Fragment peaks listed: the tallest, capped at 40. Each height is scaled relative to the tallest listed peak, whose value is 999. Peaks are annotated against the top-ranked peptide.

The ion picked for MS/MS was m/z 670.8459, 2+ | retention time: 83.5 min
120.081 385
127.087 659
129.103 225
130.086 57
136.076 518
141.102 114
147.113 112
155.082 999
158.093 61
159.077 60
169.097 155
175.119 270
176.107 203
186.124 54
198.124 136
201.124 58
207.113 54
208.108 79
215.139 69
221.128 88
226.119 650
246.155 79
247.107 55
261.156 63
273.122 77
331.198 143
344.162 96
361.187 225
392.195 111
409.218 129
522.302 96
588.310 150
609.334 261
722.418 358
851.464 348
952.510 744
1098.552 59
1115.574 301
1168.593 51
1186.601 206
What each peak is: 127.09 = a2 | 136.08 = immonium Y | 141.10 = internal PA-CO | 155.08 = b2 | 158.09 = y1-NH3 | 169.10 = internal PA | 175.12 = y1 | 198.12 = a3 | 201.12 = internal LS | 208.11 = b3-H2O | 226.12 = b3 | 246.16 = y2 | 392.20 = y3-NH3 | 409.22 = y3 | 522.30 = y4 | 609.33 = y5 | 722.42 = y6 | 851.46 = y7 | 952.51 = y8 | 1098.55 = y9-NH3 | 1115.57 = y9 | 1168.59 = y10-H2O | 1186.60 = y10
Top hit: GPAYTELSLYAR, almost certain, 99%
Modifications: none
Bond coverage: 10 of 11
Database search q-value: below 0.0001
Protein: Quinone-dependent D-lactate dehydrogenase (dld, B4ETB6)
Taxon: Proteus mirabilis
Precursor neutral mass: 1339.677 Da
Residues whose order the peaks leave open: G1-P2

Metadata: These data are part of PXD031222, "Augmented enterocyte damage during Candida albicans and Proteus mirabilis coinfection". Species in the dataset: Candida albicans and Proteus mirabilis HI4320. Enzyme: trypsin. Mass spectrometer: Q Exactive HF.